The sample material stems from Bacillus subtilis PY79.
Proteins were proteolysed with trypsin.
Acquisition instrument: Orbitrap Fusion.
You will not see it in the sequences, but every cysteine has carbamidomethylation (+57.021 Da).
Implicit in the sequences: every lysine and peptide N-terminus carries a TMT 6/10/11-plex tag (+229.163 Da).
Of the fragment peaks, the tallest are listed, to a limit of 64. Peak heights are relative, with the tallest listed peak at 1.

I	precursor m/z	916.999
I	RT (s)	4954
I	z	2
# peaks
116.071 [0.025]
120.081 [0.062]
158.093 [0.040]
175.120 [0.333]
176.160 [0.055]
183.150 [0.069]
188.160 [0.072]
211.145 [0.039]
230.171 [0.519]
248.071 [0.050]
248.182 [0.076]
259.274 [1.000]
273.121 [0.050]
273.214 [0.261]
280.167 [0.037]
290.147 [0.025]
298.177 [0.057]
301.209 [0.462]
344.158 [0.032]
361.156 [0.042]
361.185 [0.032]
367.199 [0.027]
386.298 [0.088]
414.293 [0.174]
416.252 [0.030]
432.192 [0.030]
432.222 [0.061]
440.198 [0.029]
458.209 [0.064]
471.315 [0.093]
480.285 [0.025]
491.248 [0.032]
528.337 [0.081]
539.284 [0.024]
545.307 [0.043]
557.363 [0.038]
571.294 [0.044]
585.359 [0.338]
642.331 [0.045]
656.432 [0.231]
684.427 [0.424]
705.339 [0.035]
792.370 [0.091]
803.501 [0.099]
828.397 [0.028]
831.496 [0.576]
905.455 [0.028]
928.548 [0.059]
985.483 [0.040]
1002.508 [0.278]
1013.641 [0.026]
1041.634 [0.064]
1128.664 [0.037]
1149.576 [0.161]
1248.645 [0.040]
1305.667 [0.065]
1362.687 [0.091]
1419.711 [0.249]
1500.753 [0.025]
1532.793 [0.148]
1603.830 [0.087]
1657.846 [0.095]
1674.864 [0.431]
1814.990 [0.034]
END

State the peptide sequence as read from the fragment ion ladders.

Charge 2+ and m/z 916.999 put the neutral mass of the precursor at 1831.983 Da.

y series, reading in from the C-terminus, initial value water plus a proton (19.018):
y1 175.120: +156.102 = R
y2 290.147: +115.027 = D
y3 361.185: +71.038 = A
y4 432.222: +71.037 = A
y5 545.307: +113.085 = L/I
y6 705.339: +160.032 = C(+57.02)
y7 792.370: +87.031 = S
y8 905.455: +113.085 = L/I
y9 1002.508: +97.053 = P
y10 1149.576: +147.068 = F
y11 1248.645: +99.069 = V
y12 1305.667: +57.022 = G
y13 1362.687: +57.020 = G
y14 1419.711: +57.024 = G
y15 1532.793: +113.082 = L/I
Beyond the last y ion, up to the whole peptide (MH+): 300.20 = A with the terminal +229.16

Starting from a proton (1.007), the b series reads from the N-terminus:
b1 301.209: +300.202 = A with the terminal +229.16
b2 414.293: +113.084 = L/I
b3 471.315: +57.022 = G
b4 528.337: +57.022 = G
b5 585.359: +57.022 = G
b6 684.427: +99.068 = V
b7 831.496: +147.069 = F
b8 928.548: +97.052 = P
b9 1041.634: +113.086 = L/I
b10 1128.664: +87.030 = S

Sequence matched: ALGGGVFPISCIAADR (theoretical mass 1831.982 Da). The ladders do not distinguish L from I.

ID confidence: very high
Ion assignments: 120.081 = Imm-F | 158.093 = y(1)-NH3 | 175.120 = y(1) | 183.150 = int(PI-CO) | 211.145 = int(PI) | 230.171 = intact tag | 248.071 = int(SC) | 273.121 = y(2)-NH3 | 273.214 = a(1) | 280.167 = int(PIS-H2O) | 290.147 = y(2) | 298.177 = int(PIS) | 301.209 = b(1) | 344.158 = y(3)-NH3 | 361.156 = int(ISC) | 361.185 = y(3) | 386.298 = a(2) | 414.293 = b(2) | 432.192 = int(SCIA) | 432.222 = y(4) | 458.209 = int(PISC) | 471.315 = b(3) | 528.337 = b(4) | 545.307 = y(5) | 557.363 = a(5) | 571.294 = int(PISCI) | 585.359 = b(5) | 642.331 = int(PISCIA) | 656.432 = a(6) | 684.427 = b(6) | 705.339 = y(6) | 792.370 = y(7) | 803.501 = a(7) | 831.496 = b(7) | 905.455 = y(8) | 928.548 = b(8) | 985.483 = y(9)-NH3 | 1002.508 = y(9) | 1013.641 = a(9) | 1041.634 = b(9) | 1128.664 = b(10) | 1149.576 = y(10) | 1248.645 = y(11) | 1305.667 = y(12) | 1362.687 = y(13) | 1419.711 = y(14) | 1532.793 = y(15)